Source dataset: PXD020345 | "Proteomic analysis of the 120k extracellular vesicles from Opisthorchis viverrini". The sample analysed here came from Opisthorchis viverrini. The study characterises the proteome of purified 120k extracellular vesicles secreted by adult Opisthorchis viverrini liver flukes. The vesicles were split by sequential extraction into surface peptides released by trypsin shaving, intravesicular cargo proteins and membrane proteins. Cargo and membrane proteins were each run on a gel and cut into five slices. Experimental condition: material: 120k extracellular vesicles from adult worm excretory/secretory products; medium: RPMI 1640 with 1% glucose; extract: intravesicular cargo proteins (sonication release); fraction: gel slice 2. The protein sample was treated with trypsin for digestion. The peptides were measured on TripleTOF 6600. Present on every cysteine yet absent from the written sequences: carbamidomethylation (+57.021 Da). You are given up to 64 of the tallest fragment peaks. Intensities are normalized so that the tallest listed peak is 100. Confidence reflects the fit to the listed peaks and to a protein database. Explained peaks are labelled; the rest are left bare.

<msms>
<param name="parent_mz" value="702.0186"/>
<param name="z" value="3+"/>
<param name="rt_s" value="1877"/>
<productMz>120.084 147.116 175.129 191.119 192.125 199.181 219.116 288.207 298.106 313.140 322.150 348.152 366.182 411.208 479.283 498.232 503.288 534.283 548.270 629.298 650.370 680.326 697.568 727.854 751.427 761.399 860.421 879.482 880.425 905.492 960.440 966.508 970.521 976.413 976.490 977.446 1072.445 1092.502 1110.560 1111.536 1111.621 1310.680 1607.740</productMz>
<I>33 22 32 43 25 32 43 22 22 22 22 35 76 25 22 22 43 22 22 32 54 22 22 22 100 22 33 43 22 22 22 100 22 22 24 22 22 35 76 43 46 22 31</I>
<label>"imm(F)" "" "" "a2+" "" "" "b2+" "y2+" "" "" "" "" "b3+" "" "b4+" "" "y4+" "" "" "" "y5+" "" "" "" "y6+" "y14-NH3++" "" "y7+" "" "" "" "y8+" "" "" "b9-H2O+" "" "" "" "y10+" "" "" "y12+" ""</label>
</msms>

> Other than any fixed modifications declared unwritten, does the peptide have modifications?
None to report.

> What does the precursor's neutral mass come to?
2103.034 Da, the result of (m/z minus 1.00728) times 3.

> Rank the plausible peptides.
AFFLSNNTVGSSQTFTNLR (prob. 99%)

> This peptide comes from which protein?
Calpain catalytic domain-containing protein (T265_11348, A0A074YYZ2), residues 501 to 519.